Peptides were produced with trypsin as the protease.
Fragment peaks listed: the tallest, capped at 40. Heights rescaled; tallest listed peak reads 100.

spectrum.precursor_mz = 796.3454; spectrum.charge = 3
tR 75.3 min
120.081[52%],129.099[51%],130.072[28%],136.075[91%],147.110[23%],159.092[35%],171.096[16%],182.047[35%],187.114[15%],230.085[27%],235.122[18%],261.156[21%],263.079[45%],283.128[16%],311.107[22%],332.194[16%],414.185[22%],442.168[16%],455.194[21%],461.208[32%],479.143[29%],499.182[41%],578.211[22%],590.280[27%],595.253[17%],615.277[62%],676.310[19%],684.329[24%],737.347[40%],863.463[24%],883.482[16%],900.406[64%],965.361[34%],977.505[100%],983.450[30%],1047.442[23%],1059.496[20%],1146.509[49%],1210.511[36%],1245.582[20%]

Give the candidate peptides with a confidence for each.
DM[+15.9949]TDVWSGGIVYM[+15.9949]YFEEANK
Confidence: near certain
Next best: nothing close

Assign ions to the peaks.
136.08  imm. Y
900.41  y7
120.08  imm. F
1146.51  y9-CH4SO
737.35  y6
1210.51  y9
159.09  imm. W
965.36  b9
983.45  y8-CH4SO
479.14  b4
590.28  y5
147.11  y1
1047.44  y8
578.21  b5
261.16  y2
1245.58  y10-CH4SO
332.19  y3

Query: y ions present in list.
y1, y2, y3, y5, y6, y7, y8 and y9.

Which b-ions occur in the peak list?
b4, b5 and b9.